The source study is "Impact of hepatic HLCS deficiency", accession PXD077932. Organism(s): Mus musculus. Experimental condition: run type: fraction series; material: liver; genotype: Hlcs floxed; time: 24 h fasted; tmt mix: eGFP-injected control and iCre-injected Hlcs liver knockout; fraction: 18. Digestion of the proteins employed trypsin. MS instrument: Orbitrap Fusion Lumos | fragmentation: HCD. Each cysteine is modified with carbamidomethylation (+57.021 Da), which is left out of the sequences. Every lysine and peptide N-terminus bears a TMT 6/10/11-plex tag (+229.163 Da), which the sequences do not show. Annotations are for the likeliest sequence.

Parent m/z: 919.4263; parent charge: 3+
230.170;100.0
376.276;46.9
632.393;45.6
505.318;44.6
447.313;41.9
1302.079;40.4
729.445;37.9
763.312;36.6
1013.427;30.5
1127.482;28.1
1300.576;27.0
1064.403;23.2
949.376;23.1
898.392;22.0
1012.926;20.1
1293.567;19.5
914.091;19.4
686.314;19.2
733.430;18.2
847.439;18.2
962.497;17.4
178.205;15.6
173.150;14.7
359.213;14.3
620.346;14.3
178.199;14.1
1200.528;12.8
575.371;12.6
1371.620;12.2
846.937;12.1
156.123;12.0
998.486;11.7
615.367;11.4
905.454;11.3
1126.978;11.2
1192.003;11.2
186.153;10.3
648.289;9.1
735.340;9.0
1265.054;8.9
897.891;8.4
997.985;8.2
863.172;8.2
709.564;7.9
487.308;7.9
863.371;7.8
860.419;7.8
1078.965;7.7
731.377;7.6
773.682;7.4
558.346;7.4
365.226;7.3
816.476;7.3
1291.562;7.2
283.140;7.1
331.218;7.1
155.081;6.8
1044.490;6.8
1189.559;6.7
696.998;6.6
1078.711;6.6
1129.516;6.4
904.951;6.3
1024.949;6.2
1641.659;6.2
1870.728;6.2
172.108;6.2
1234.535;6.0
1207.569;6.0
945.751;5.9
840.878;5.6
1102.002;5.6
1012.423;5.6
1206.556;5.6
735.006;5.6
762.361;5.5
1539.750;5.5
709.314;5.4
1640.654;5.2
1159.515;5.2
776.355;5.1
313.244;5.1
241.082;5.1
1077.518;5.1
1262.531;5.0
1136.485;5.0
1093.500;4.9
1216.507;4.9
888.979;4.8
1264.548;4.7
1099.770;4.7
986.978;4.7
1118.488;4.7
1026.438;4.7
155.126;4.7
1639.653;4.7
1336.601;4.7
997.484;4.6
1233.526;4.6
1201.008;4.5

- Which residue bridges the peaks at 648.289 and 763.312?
  Peak-to-peak difference 115.023; matches aspartate (D), residue mass 115.027.

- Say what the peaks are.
  376.28 -> y1 +K, 505.32 -> y2 +E, 620.35 -> y3 +D, 733.43 -> y4 +I, 962.50 -> y6 +ND, 1077.52 -> y7 +D, 846.94 -> y10++ +KEE, 997.48 -> y13++ +ADD, 359.21 -> b1 +E, 648.29 -> b3 +CE, 763.31 -> b4 +D, 949.38 -> b6 +AD, 1064.40 -> b7 +D, 897.89 -> b11++, 1012.42 -> b13++ +ND, 487.31 -> y2-H2O, 331.22 -> a1, 731.38 -> int. DKEE, 230.17 -> cleaved tag, 847.44 -> y10++ 13C, 997.99 -> y13++ 13C, 998.49 -> y13++ 13C2

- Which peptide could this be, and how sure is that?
  ECEDADDKEEDNDIDEK 99%

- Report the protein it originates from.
  17S U2 SnRNP complex component HTATSF1 (Htatsf1, Q8BGC0), residues 658 to 674.

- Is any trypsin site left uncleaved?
  1, after K8.